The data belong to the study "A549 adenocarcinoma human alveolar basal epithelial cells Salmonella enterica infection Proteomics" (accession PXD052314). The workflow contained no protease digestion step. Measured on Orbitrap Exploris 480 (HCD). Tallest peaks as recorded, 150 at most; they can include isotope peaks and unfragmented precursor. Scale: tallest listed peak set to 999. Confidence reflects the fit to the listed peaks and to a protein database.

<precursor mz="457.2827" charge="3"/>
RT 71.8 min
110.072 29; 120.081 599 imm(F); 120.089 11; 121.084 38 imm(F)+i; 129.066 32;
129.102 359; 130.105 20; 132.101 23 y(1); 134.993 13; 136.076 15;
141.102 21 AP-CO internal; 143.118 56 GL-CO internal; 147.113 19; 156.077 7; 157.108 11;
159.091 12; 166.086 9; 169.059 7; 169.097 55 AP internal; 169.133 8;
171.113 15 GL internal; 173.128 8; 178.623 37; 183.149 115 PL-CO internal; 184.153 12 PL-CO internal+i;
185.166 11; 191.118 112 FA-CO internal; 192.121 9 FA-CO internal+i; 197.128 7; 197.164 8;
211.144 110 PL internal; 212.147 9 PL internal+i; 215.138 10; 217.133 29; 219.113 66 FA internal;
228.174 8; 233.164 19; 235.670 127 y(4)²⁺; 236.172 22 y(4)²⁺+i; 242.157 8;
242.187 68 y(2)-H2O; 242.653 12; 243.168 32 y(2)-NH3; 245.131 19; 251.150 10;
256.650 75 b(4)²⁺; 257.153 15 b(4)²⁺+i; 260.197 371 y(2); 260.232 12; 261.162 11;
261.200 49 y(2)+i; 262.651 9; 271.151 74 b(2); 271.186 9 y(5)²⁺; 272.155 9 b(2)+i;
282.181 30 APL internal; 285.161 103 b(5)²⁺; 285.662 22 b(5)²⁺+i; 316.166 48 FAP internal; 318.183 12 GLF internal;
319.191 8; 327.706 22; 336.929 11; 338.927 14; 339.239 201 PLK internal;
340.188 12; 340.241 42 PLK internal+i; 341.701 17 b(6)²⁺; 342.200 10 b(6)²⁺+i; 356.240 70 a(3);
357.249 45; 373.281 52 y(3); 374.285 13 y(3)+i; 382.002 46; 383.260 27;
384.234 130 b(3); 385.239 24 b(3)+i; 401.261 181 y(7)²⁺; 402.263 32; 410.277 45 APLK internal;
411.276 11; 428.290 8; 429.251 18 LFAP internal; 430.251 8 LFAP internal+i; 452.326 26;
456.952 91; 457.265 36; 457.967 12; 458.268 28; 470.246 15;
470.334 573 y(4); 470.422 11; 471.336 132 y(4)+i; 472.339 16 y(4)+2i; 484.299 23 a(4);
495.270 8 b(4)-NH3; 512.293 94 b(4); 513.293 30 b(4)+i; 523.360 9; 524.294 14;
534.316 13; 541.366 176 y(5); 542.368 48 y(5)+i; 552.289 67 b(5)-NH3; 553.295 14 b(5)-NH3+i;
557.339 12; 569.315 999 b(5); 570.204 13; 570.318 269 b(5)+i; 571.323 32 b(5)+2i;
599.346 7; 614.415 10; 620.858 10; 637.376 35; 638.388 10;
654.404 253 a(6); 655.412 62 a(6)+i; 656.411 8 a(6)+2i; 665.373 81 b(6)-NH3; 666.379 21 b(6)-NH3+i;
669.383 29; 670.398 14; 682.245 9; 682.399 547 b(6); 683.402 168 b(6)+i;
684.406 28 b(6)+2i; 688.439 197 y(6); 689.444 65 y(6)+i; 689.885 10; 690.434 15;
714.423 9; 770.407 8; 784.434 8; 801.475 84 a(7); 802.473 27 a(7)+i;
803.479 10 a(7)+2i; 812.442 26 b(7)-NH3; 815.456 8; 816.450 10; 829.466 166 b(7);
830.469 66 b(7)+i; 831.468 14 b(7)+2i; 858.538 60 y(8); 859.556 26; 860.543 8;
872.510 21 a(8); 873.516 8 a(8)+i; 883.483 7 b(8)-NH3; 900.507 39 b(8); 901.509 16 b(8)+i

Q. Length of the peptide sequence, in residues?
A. The peptide is 12 residues long.

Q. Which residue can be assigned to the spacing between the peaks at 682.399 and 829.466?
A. The difference is 147.067, which corresponds to phenylalanine (F), residue mass 147.068.

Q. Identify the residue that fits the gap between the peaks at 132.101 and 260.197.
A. Measured gap 128.096 versus residue mass 128.095: a match to lysine (K).

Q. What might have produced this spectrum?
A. {"RNIQGLFAPLKL": "99%"}

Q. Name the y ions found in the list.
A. y1, y2, y3, y4, y5, y6, y7 and y8.

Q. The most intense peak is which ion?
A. The ion at m/z 569.315 is b(5), corresponding to the first 5 residues (RNIQG), charge 1+.

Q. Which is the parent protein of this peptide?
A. Proteasome maturation protein (POMP, Q9Y244, Homo sapiens), residues 68 to 79.